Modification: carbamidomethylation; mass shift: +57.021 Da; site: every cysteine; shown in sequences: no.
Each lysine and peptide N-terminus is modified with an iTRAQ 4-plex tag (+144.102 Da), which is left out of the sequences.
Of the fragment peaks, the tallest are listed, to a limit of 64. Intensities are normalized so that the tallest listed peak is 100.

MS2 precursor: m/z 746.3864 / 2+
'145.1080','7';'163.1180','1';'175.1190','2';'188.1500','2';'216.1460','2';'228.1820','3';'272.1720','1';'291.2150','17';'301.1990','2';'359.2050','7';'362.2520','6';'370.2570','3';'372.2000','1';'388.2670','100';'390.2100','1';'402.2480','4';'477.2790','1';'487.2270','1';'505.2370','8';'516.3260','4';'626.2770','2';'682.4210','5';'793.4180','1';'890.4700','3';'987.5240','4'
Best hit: ASSDPPSTQDAK (0.90)
PTMs: only the fixed ones
Theoretical neutral mass: 1490.7456 Da
Explained intensity: 30%
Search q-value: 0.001
Taxon: Mus musculus
Neutral mass: 1490.758 Da
Marked peaks: 291.2150 [y1] | 362.2520 [y2] | 477.2790 [y3] | 793.4180 [y6] | 890.4700 [y7] | 987.5240 [y8] | 216.1460 [b1] | 390.2100 [b3] | 505.2370 [b4] | 372.2000 [b3-H2O] | 487.2270 [b4-H2O] | 188.1500 [a1] | 626.2770 [internal-PPSTQD] | 145.1080 [cleaved tag]

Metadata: Species of origin: Mus musculus. Sample details: material: sperm; itraq mix: Cmtm4 knockout and wild type. The digesting enzyme was trypsin. The instrument used was Q Exactive.